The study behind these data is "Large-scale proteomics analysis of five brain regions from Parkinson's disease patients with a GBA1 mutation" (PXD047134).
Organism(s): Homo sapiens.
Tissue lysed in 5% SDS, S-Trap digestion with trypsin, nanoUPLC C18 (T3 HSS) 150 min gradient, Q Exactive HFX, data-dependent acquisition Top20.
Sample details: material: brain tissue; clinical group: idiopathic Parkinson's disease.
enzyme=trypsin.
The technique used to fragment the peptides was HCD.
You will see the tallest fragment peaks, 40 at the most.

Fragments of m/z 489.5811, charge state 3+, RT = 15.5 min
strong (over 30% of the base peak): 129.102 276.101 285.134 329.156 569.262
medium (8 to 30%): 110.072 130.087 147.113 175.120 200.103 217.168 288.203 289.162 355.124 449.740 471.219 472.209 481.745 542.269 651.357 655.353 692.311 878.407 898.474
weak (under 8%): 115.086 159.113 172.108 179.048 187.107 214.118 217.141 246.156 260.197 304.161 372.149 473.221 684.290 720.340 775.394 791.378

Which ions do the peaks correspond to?
ion	m/z
y1 +R	175.120
y3 +HC[Carbamidomethyl]	472.209
y4 +P	569.262
y4++	285.134
y5 +D	684.290
b4	542.269
b5 +L	655.353
b7 +KD	898.474
b7++	449.740
H immonium	110.072

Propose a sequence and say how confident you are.
RQQELKDPHC[Carbamidomethyl]R, confident

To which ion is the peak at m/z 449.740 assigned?
Identity of m/z 449.740: b7++ - the first 7 residues (RQQELKD), charge 2+.

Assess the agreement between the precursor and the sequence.
The m/z should be 489.5809 in theory, so the error is +0.4 ppm.

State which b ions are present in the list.
b4, b5 and b7.

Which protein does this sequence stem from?
Catenin alpha-2 (CTNNA2, P26232), residues 193 to 203.